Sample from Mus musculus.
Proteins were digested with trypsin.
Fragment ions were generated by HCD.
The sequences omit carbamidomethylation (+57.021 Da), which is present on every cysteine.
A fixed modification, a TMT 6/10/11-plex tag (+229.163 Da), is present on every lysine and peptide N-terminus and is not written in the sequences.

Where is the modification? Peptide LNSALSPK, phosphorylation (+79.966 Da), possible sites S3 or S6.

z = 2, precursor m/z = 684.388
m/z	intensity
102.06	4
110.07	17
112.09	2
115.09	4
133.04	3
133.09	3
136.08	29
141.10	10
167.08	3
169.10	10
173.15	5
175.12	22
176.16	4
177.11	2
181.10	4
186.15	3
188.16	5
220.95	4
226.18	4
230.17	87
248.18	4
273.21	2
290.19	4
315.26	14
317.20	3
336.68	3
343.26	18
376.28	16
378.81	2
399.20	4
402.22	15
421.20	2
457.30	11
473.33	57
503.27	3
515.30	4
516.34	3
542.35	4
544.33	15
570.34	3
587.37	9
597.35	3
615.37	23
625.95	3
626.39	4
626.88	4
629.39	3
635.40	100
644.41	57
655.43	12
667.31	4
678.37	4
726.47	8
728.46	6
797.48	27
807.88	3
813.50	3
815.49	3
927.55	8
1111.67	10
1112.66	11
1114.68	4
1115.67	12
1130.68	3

Evidence: b3 at 544.33, b4 at 615.37 and b5 at 728.46. Fits S6. Does not fit S3. S6 carries the modification: LNSALS(+79.97)PK.

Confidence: 0.99
Marked peaks:
m/z 635.40: precursor-H3PO4++
m/z 230.17: cleaved tag
m/z 473.33: y2
m/z 797.48: b6-H3PO4
m/z 615.37: b4
m/z 343.26: b1
m/z 376.28: y1
m/z 544.33: b3
m/z 315.26: a1
m/z 655.43: y4-H3PO4
m/z 457.30: b2
m/z 587.37: a4
m/z 927.55: y7-H3PO4
m/z 726.47: y5-H3PO4
m/z 728.46: b5
m/z 542.35: y3-H3PO4
m/z 597.35: b4-H2O
m/z 813.50: y6-H3PO4
m/z 516.34: a3